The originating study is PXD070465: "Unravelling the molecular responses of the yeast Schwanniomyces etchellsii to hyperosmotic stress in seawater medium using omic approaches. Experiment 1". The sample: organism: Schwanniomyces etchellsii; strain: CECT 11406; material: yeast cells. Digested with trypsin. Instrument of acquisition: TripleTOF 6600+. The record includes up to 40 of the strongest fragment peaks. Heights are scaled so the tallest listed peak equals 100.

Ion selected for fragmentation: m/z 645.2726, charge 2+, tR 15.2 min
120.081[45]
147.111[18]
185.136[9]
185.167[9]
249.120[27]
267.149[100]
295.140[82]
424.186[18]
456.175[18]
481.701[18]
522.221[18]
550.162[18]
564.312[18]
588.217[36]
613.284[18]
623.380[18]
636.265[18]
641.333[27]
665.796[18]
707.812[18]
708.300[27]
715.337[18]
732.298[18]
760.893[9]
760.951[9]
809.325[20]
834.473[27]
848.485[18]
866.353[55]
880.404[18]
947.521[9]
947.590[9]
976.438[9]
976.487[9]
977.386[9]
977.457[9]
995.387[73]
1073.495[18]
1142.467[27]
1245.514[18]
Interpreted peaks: y1 at 147.111, y4 at 522.221, y6 at 708.300, y7 at 809.325, y8 at 866.353, y9 at 995.387, y10 at 1142.467, b2 at 295.140, b3 at 424.186, y9-H2O at 977.386, a2 at 267.149, precursor-H2O²⁺ at 636.265, imm. F at 120.081
Peptide call: FFEGTGEEMDK
Match probability: 0.99
Formula: C56H80N12O21S; Calculated mass: 1288.5282 Da; Mass error: +1.9 ppm; Explained intensity: 53%; Bonds covered: 7 of 10; Measured neutral mass: 1288.531 Da; Order not shown by the fragments: G6-E7, E8-D10